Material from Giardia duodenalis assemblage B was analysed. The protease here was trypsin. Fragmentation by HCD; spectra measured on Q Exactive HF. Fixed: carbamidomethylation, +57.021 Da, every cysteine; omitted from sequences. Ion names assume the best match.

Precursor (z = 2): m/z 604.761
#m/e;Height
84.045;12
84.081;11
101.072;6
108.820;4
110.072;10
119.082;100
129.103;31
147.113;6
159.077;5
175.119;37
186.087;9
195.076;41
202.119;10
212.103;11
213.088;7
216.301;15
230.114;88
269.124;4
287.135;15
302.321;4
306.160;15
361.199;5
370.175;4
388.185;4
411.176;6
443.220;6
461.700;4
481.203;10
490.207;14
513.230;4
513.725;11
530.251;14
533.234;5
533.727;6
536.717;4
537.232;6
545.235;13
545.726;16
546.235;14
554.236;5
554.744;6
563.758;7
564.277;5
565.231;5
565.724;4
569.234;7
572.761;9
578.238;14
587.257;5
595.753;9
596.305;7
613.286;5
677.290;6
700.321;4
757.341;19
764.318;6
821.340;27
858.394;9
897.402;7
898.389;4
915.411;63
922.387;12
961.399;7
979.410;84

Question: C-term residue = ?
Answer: The residue is arginine (R).

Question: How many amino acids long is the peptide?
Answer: The peptide is 11 residues long.

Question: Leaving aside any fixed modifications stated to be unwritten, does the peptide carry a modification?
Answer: Yes, list oxidation on M7.

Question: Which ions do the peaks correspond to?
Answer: y1 (175.119) | y2 (306.160) | y3 (443.220) | y4 (530.251) | y5 (677.290) | y6 (764.318) | y7 (821.340) | y7++ (411.176) | y8 (922.387) | y8++ (461.700) | y9 (979.410) | y9++ (490.207) | y10++ (554.236) | b2 (230.114) | b3 (287.135) | b4 (388.185) | y4-NH3 (513.230) | y5-CH4SO (613.286) | y6-CH4SO (700.321) | y7-CH4SO (757.341) | y8-CH4SO (858.394) | y9-CH4SO (915.411) | y9-H2O (961.399) | y9-H2O++ (481.203) | y10-H2O++ (545.235) | y10-NH3++ (545.726) | b2-H2O (212.103) | b2-NH3 (213.088) | b3-H2O (269.124) | b4-H2O (370.175) | a2 (202.119) | precursor-CH4SO++ (572.761) | precursor-H2O++ (595.753) | internal GT (159.077) | internal QG (186.087) | Imm-Q-NH3 (84.045) | Imm-Q (101.072) | Imm-H (110.072)

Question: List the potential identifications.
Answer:
  TQGTGSM[+15.9949]SHMR, 99%

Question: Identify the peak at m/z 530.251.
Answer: That peak, m/z 530.251, is y4: the last 4 residues (SHMR), charge 1+.

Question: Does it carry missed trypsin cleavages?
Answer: None present.